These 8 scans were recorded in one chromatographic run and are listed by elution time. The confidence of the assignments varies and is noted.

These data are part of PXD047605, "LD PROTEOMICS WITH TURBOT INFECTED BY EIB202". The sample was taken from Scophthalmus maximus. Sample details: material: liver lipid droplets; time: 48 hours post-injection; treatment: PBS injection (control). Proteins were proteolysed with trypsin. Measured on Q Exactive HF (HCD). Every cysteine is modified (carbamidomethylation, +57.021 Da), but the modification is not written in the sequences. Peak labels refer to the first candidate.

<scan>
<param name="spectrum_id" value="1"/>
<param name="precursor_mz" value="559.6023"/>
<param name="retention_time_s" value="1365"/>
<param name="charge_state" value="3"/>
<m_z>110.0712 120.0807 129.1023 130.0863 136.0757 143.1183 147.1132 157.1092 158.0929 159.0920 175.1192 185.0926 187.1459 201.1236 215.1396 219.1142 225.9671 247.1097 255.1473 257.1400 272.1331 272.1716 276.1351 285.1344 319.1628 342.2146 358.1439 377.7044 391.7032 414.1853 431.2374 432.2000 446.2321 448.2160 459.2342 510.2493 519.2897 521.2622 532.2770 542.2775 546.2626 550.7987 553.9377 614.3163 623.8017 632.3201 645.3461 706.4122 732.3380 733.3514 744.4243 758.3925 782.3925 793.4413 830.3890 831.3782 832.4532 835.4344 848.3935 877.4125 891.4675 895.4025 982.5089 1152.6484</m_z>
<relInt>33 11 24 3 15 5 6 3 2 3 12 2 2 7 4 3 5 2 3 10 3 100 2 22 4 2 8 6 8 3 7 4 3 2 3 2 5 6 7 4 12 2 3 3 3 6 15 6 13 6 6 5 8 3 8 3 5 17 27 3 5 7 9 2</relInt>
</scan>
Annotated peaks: 175.1192 [y1], 431.2374 [y4], 546.2626 [y5], 732.3380 [y6], 895.4025 [y7], 521.2622 [y12(3+)], 645.3461 [b5], 782.3925 [b6], 391.7032 [b6(2+)], 157.1092 [y1-18], 158.0929 [y1-17], 272.1331 [y2-17], 877.4125 [y7-18], 201.1236 [a2], 553.9377 [precursor-17(3+)], 110.0712 [imm(H)], 136.0757 [imm(Y)], 159.0920 [imm(W)]
Possible sequences:
#1 DIRPYHYWDAANR (confidence 95%)
Neutral mass: 1675.785 Da
Likely also present: HFFTVTDPR/2 at m/z 560.28, with 272.1716 [y2], 285.1344 [b2], 432.2000 [b3], 632.3201 [b5], 835.4344 [y7], 848.3935 [b7]

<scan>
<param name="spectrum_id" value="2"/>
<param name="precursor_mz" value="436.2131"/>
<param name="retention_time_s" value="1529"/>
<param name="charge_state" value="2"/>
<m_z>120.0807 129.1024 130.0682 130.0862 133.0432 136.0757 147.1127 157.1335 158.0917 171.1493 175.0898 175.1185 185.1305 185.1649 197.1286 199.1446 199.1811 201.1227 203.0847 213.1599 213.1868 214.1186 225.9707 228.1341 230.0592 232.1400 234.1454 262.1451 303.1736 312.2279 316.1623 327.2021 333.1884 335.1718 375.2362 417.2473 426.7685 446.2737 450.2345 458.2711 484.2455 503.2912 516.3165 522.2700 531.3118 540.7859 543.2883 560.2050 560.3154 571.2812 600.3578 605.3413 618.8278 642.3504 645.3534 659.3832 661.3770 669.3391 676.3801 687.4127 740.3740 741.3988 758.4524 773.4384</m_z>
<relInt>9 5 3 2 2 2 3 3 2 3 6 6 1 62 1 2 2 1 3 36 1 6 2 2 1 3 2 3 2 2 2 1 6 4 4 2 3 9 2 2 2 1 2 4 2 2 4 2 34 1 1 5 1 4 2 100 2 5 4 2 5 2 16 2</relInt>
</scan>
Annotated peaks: no ion series assigned
Possible sequences: no confident match
Neutral mass: 870.412 Da
Part of the spectrum fits: IVVNLTGR/2 at m/z 436.27, with 175.1185 [y1], 213.1599 [b2], 232.1400 [y2], 312.2279 [b3], 333.1884 [y3], 446.2737 [y4], 560.3154 [y5], 659.3832 [y6], 758.4524 [y7]

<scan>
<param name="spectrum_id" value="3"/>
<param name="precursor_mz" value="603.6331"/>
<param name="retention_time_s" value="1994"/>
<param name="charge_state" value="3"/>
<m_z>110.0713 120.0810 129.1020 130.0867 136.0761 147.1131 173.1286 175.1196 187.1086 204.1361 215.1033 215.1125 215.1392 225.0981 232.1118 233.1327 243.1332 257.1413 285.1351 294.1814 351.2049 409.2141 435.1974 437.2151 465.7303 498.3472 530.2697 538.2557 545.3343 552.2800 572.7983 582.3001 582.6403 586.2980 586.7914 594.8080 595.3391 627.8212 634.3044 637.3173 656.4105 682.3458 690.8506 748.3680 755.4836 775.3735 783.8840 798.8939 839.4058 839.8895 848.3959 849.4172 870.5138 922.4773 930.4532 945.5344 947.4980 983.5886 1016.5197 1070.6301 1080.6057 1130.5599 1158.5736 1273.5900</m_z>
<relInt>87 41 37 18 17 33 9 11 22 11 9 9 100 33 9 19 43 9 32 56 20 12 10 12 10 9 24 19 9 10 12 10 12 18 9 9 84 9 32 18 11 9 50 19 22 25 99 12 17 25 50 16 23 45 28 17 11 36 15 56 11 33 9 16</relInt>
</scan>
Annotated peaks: 147.1131 [y1], 294.1814 [y2], 409.2141 [y3], 538.2557 [y4], 637.3173 [y5], 748.3680 [y13(2+)], 783.8840 [y14(2+)], 848.3959 [y15(2+)], 243.1332 [b2], 129.1020 [y1-18], 130.0867 [y1-17], 775.3735 [y14-17(2+)], 839.4058 [y15-18(2+)], 839.8895 [y15-17(2+)], 215.1392 [a2], 582.3001 [precursor-64(3+)], 120.0810 [imm(F)]
Possible sequences:
#1 LEAELGNM(+15.99)QGLVEDFK (confidence 80%)
#2 something else (confidence 20%)
Neutral mass: 1807.877 Da

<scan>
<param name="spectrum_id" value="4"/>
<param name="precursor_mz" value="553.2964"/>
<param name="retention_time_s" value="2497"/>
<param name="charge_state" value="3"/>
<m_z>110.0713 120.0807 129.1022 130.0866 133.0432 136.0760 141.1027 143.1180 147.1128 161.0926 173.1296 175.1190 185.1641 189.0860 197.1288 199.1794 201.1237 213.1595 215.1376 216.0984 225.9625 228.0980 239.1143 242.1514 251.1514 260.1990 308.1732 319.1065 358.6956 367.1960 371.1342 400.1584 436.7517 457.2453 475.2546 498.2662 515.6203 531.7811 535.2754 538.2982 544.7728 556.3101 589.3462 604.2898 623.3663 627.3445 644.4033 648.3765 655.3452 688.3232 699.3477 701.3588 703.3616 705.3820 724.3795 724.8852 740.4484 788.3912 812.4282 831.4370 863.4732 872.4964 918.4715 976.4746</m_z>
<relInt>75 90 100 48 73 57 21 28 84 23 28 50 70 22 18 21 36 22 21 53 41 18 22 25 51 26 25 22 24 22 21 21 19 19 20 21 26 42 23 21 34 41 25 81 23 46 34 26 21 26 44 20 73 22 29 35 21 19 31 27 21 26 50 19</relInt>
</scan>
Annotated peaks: 147.1128 [y1], 475.2546 [y4], 604.2898 [y5], 703.3616 [y6], 831.4370 [y7], 216.0984 [b2], 457.2453 [b4], 556.3101 [b5], 627.3445 [b6], 129.1022 [y1-18], 130.0866 [y1-17], 538.2982 [b5-18]
Possible sequences:
#1 TNIQVALSQVEEAQK (confidence 99%)
Neutral mass: 1656.867 Da

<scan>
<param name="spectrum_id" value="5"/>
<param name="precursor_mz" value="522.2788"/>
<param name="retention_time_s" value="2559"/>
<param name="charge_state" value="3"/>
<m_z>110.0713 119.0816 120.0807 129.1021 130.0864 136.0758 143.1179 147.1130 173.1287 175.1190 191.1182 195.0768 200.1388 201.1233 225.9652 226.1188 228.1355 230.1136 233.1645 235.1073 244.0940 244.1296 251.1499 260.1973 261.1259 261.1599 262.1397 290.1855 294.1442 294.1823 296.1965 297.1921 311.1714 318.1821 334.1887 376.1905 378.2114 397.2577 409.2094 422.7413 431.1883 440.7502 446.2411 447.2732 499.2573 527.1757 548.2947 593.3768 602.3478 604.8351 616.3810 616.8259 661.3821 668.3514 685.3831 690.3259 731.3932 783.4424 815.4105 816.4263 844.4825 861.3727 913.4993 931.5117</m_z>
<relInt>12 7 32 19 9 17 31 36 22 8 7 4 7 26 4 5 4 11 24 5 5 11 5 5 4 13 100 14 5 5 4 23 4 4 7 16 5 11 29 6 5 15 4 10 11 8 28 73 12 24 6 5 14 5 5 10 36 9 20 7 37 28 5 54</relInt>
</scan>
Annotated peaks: no ion series assigned
Possible sequences: no peptide assigned
Neutral mass: 1563.815 Da

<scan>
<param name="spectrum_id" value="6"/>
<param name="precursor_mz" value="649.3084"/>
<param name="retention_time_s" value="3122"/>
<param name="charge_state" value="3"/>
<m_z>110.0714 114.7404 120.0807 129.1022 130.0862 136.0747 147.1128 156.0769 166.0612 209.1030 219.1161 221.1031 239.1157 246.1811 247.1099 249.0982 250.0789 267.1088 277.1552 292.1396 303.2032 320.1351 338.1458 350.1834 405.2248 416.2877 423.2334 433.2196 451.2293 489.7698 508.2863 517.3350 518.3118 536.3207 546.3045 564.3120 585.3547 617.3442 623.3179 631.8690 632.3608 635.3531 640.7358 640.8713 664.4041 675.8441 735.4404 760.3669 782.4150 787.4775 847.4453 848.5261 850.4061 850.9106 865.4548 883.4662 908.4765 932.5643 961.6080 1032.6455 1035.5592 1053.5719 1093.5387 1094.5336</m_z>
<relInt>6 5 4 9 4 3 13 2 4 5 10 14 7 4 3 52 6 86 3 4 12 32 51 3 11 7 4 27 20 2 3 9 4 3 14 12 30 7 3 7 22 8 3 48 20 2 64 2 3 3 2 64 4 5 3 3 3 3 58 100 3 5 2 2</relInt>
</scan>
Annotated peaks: no ion series assigned
Possible sequences: no peptide assigned
Neutral mass: 1944.903 Da
Part of the spectrum fits: EHALLAFTLGVK/2 at m/z 649.88, with 147.1128 [y1], 246.1811 [y2], 267.1088 [b2], 303.2032 [y3], 338.1458 [b3], 416.2877 [y4], 451.2293 [b4], 517.3350 [y5], 564.3120 [b5], 635.3531 [b6], 664.4041 [y6], 735.4404 [y7], 782.4150 [b7], 848.5261 [y8], 883.4662 [b8], 961.6080 [y9], 1032.6455 [y10], 1053.5719 [b10]

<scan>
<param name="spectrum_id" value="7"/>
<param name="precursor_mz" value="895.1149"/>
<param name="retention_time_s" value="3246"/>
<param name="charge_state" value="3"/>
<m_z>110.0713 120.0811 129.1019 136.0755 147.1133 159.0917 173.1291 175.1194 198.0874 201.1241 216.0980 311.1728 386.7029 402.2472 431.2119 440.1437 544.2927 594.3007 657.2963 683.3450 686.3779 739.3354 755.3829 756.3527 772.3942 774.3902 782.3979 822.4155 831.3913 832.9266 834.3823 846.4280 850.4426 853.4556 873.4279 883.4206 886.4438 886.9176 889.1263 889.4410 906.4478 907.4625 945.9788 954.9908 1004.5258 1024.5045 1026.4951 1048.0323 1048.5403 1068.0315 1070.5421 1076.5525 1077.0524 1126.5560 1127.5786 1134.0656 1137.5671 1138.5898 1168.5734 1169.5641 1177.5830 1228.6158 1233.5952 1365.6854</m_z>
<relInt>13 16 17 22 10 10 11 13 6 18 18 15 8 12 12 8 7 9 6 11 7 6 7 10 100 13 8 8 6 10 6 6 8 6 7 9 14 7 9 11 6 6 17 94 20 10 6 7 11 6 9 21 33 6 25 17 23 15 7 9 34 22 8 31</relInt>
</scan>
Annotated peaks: 147.1133 [y1], 774.3902 [y7], 431.2119 [y8(2+)], 755.3829 [b7], 1365.6854 [b12], 683.3450 [b12(2+)], 1134.0656 [b20(2+)], 1169.5641 [b21(2+)], 1233.5952 [b22(2+)], 129.1019 [y1-18], 201.1241 [y2-17], 1126.5560 [y20-18(2+)], 216.0980 [a2], 889.1263 [precursor-18(3+)], 889.4410 [precursor-17(3+)], 110.0713 [imm(H)]
Possible sequences:
#1 QDIGDILHQIMTITDQSLDEAQAK (confidence 40%)
#2 something else (confidence 60%)
Neutral mass: 2682.323 Da

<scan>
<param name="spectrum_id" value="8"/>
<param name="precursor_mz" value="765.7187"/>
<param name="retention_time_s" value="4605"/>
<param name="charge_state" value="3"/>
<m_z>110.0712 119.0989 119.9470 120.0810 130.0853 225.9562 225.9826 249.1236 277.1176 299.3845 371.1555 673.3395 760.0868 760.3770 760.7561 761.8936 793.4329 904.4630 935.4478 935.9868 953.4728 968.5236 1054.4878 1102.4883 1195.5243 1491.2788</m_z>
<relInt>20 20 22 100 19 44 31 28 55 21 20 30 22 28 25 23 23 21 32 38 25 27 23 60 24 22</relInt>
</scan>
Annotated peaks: no ion series assigned
Possible sequences: not identified
Neutral mass: 2294.134 Da